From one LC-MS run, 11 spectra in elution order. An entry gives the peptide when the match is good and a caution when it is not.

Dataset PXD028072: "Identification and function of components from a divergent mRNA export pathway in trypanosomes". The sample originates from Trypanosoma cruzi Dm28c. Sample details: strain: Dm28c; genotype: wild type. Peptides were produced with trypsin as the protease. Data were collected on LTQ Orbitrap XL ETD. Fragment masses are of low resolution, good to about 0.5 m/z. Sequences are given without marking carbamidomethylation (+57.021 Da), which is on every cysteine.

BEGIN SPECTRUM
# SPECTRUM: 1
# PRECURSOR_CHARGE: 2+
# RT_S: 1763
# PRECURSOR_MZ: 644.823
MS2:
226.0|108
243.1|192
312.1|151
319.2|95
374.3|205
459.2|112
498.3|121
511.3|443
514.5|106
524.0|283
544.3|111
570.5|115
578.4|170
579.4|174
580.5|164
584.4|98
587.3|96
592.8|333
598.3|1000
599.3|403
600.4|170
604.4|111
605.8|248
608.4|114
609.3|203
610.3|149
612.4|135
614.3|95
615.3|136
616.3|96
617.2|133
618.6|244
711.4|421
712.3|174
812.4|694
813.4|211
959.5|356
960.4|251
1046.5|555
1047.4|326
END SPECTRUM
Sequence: NQSFTLSHAQR
Certainty: 0.99
Calculated mass: 1287.6320 Da
Intensity explained: 63%
Protein: Uncharacterized protein (TCDM_08767, V5D7G9)
Organism: Trypanosoma cruzi
Peaks accounted for: 226.0 b2-NH3, 243.1 b2, 312.1 b3-H2O, 374.3 y3, 459.2 b4-H2O, 511.3 y4, 524.0 y9 2+, 598.3 y5, 599.3 y5 isotope, 711.4 y6, 712.3 y6 isotope, 812.4 y7, 813.4 y7 isotope, 959.5 y8, 960.4 y8 isotope, 1046.5 y9, 1047.4 y9 isotope

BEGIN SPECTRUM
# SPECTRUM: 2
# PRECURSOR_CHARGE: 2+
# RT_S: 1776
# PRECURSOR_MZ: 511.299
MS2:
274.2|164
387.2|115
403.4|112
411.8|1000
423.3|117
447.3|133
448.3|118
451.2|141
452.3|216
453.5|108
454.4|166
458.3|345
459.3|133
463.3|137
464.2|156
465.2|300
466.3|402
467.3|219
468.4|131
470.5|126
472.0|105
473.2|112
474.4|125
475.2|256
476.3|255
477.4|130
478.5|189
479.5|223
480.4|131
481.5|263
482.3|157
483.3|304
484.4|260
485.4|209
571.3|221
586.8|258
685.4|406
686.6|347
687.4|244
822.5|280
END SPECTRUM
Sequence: AQHNLAIVR
Certainty: 0.99
Calculated mass: 1020.5829 Da
Intensity explained: 33%
Protein: CCR4-NOT transcription complex subunit 10 (TCDM_03446, V5BT61)
Organism: Trypanosoma cruzi
Peaks accounted for: 274.2 y2, 387.2 y3, 411.8 y7 2+, 423.3 a4, 451.2 b4, 458.3 y4, 459.3 y4 isotope, 571.3 y5, 685.4 y6, 822.5 y7

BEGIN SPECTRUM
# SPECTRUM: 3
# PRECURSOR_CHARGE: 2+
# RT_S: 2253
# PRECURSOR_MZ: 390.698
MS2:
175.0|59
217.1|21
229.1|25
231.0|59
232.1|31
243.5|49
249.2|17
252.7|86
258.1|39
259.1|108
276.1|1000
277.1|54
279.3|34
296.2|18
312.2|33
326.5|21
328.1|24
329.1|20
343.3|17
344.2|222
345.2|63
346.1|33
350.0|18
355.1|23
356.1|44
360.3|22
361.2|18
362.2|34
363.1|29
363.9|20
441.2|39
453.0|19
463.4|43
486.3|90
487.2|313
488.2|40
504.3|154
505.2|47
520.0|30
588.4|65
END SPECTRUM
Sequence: unknown

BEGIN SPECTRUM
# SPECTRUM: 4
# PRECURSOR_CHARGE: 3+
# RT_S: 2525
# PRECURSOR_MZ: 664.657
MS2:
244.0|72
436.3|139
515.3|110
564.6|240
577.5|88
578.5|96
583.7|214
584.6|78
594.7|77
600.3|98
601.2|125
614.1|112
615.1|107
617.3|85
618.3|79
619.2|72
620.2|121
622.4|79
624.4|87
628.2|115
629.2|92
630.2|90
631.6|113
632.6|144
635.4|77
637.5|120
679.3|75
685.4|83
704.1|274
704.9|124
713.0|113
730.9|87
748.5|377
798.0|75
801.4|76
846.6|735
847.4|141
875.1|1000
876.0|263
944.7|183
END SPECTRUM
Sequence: NEGPVAQPEFHTGLPENR
Certainty: 0.99
Calculated mass: 1990.9497 Da
Intensity explained: 49%
Protein: RRM domain-containing protein (TCDM_06646, V5BKV0)
Organism: Trypanosoma cruzi
Peaks accounted for: 244.0 b2, 515.3 y4, 583.7 y16 3+, 594.7 b11-H2O 2+, 600.3 y10 2+, 628.2 y5, 679.3 b7-NH3, 685.4 y6, 713.0 y12 2+, 748.5 y13 2+, 798.0 y14 2+, 846.6 y15 2+, 875.1 y16 2+

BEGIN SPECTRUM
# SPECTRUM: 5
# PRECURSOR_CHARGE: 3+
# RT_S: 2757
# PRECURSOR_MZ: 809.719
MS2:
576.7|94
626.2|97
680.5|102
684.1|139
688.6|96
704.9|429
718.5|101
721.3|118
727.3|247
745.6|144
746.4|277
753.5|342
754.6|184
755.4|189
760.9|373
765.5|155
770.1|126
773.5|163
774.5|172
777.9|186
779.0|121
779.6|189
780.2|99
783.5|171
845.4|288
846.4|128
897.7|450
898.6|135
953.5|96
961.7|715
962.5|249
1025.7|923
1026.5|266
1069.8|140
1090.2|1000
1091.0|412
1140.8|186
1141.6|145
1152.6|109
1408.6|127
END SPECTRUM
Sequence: DFPREEAPPIVEEQRQQETE
Certainty: 0.99
Calculated mass: 2426.1350 Da
Intensity explained: 54%
Protein: Retrotransposon hot spot (RHS) protein (TCDM_02054, V5BNA2)
Organism: Trypanosoma cruzi
Peaks accounted for: 576.7 b10 2+, 626.2 b11 2+, 727.3 b18 3+, 746.4 a6 or b13-H2O 2+, 755.4 b13 2+, 760.9 b19 3+, 774.5 b6, 845.4 b7, 846.4 b7 isotope, 897.7 b15 2+, 961.7 b16 2+, 1025.7 b17 2+, 1090.2 b18 2+, 1140.8 b19 2+, 1152.6 b10

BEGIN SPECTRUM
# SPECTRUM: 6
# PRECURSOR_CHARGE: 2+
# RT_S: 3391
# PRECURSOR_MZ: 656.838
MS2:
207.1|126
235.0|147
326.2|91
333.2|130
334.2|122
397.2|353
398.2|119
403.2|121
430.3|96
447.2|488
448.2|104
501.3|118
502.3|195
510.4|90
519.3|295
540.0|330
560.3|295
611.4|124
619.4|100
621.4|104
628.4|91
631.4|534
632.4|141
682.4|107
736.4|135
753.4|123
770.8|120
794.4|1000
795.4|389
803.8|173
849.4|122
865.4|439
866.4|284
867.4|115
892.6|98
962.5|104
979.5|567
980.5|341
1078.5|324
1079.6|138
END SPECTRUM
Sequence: SFVNAYALNWK
Certainty: 0.99
Calculated mass: 1311.6612 Da
Intensity explained: 77%
Peaks accounted for: 207.1 a2, 235.0 b2, 333.2 y2, 430.3 b4-H2O or y3-NH3, 447.2 y3, 448.2 b4, 501.3 b5-H2O, 502.3 b5-NH3, 519.3 b5, 540.0 y9 2+, 560.3 y4, 631.4 y5, 632.4 y5 isotope, 682.4 b6, 736.4 b7-NH3, 753.4 b7, 794.4 y6, 795.4 y6 isotope, 849.4 b8-NH3, 865.4 y7, 866.4 b8, 867.4 b8 isotope, 962.5 b9-H2O or y8-NH3, 979.5 y8, 1078.5 y9, 1079.6 y9 isotope

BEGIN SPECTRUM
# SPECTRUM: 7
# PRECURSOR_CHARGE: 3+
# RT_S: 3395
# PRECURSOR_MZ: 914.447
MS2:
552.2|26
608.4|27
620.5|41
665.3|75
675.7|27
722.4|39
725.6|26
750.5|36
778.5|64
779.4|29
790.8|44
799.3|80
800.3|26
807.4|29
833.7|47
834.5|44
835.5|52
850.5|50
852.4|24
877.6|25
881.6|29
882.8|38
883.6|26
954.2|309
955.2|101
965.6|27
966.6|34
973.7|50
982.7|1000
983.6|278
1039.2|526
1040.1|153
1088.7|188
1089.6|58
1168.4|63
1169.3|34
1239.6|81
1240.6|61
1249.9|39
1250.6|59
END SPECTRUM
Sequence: IEYCVIGPNDVIEPHCANVSDIVK
Certainty: 0.90
Calculated mass: 2740.3200 Da
Intensity explained: 60%
Protein: MSP domain-containing protein (TCDM_13989, V5BI56)
Organism: Trypanosoma cruzi
Peaks accounted for: 665.3 b5, 778.5 b6, 779.4 b6 isotope, 835.5 b7, 954.2 y17 2+, 982.7 y18 2+, 1039.2 y19 2+, 1088.7 y20 2+, 1239.6 y11, 1240.6 y11 isotope

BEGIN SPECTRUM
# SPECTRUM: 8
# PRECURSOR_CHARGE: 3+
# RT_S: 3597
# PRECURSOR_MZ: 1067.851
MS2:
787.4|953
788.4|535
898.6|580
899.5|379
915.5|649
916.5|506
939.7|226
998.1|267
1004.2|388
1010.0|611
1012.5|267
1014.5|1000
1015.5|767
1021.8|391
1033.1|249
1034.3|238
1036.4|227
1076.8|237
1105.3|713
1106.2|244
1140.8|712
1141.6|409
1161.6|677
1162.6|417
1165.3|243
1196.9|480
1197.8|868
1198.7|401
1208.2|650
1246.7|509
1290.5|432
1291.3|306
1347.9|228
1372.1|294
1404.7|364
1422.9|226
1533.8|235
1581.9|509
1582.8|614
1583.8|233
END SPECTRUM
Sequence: SSPSTYSVIAGGGCDKTEGWFVQPTIIESK
Certainty: 0.99
Calculated mass: 3200.5336 Da
Intensity explained: 57%
Protein: Multifunctional fusion protein (TCDM_09940, V5ANS4)
Organism: Trypanosoma cruzi
Peaks accounted for: 787.4 y7, 788.4 y7 isotope, 915.5 y8, 939.7 y16 2+, 1010.0 y28 3+, 1014.5 y9, 1015.5 y9 isotope, 1076.8 y19 2+, 1105.3 y20 2+, 1140.8 y21 2+, 1161.6 y10, 1162.6 y10 isotope, 1196.9 y22 2+, 1208.2 b23 2+, 1246.7 y23 2+, 1290.5 y24 2+, 1372.1 y25 2+, 1404.7 y12, 1533.8 y13

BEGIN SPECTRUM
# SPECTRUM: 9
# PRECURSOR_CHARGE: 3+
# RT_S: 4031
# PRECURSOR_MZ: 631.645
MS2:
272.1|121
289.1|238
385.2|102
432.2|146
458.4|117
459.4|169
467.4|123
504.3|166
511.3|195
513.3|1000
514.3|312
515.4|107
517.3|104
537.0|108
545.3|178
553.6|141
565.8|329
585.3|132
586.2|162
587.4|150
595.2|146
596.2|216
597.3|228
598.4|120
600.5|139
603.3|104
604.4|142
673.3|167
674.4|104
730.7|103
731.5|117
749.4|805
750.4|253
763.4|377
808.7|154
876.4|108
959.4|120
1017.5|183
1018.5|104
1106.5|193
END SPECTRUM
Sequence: NYLQQLEQIMQENNK
Certainty: 0.90
Calculated mass: 1891.9098 Da
Intensity explained: 18%
Protein: DUF4201 domain-containing protein (TCDM_00116, V5BXZ9)
Organism: Trypanosoma cruzi
Peaks accounted for: 504.3 y4, 565.8 b9 2+, 763.4 y6, 808.7 y13 2+, 876.4 y7, 1017.5 b8, 1018.5 b8 isotope

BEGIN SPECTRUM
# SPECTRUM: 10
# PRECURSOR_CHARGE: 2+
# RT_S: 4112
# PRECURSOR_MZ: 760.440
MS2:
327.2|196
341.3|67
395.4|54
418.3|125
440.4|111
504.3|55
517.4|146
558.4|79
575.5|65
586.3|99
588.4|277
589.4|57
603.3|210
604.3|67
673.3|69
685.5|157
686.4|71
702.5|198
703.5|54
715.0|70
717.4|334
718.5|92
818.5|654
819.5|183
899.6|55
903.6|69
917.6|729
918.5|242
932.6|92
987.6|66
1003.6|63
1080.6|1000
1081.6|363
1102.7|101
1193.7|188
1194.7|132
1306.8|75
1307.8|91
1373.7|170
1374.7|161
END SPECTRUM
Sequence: VNLLYVTEAVTGIK
Certainty: 0.99
Calculated mass: 1518.8657 Da
Intensity explained: 91%
Protein: Succinyl-CoA synthetase beta chain (TCDM_04788, V5B0B5)
Organism: Trypanosoma cruzi
Peaks accounted for: 327.2 b3, 418.3 y4, 440.4 b4, 517.4 y5, 575.5 a5, 586.3 b5-NH3, 588.4 y6, 589.4 y6 isotope, 603.3 b5, 604.3 b5 isotope, 685.5 b6-NH3, 686.4 b6-NH3 isotope, 702.5 b6, 703.5 b6 isotope, 717.4 y7, 718.5 y7 isotope, 818.5 y8, 819.5 y8 isotope, 899.6 y9-H2O, 917.6 y9, 918.5 y9 isotope, 932.6 b8, 1003.6 b9, 1080.6 y10, 1081.6 y10 isotope, 1102.7 b10, 1193.7 y11, 1194.7 y11 isotope, 1306.8 y12, 1373.7 b13, 1374.7 b13 isotope

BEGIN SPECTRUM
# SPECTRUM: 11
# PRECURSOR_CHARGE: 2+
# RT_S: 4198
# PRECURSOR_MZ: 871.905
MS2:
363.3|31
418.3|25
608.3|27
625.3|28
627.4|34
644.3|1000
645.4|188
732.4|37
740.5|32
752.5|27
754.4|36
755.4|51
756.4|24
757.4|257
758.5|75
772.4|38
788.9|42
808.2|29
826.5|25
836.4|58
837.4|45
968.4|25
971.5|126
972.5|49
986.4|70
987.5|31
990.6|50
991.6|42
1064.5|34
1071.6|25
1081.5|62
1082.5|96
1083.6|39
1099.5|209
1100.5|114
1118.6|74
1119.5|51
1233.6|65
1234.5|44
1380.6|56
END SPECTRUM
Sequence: TNFFDFVDIPEENR
Certainty: 0.99
Calculated mass: 1741.7948 Da
Intensity explained: 84%
Protein: Glucosamine-6-phosphate isomerase (TCDM_02681, V5BVI6)
Organism: Trypanosoma cruzi
Peaks accounted for: 363.3 b3, 418.3 y3, 608.3 b5-NH3, 625.3 b5, 644.3 y5, 645.4 y5 isotope, 754.4 b6-H2O, 757.4 y6, 758.5 y6 isotope, 772.4 b6, 968.4 b8-H2O, 971.5 y8, 972.5 y8 isotope, 986.4 b8, 987.5 b8 isotope, 1071.6 a9, 1081.5 b9-H2O, 1082.5 b9-NH3, 1083.6 b9-NH3 isotope, 1099.5 b9, 1100.5 b9 isotope, 1118.6 y9, 1119.5 y9 isotope, 1233.6 y10, 1234.5 y10 isotope, 1380.6 y11